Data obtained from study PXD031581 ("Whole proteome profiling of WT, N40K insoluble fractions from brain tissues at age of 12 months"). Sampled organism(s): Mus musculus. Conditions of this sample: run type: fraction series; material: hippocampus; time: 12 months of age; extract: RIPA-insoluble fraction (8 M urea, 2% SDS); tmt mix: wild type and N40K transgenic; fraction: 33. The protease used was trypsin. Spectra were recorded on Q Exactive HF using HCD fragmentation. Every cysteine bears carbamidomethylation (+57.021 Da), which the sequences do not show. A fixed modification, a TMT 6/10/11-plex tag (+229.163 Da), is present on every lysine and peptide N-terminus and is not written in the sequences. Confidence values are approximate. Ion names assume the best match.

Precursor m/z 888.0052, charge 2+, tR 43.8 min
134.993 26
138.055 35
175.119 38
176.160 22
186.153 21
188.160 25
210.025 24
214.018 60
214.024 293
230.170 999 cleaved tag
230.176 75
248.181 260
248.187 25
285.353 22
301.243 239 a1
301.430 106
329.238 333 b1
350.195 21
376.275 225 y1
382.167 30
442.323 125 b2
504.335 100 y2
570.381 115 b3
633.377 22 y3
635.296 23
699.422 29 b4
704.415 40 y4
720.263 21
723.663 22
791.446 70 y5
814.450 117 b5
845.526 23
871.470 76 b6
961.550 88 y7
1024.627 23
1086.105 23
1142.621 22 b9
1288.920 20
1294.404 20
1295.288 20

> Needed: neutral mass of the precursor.
Take the m/z, subtract 1.00728, multiply what remains by 2, and you get 1773.996 Da.

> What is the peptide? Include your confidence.
VIQEDGLSAEQK
How sure: near certain, 99%
Other candidates: none in contention

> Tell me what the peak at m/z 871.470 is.
That peak, m/z 871.470, is b6: the first 6 residues (VIQEDG), charge 1+.

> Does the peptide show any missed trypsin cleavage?
Missed cleavages: none.

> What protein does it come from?
Dynein axonemal assembly factor 9 (Dnaaf9, Q7TT23), residues 662 to 673.

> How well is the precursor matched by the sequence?
That is an error of +4.5 ppm, since the calculated m/z is 888.0012.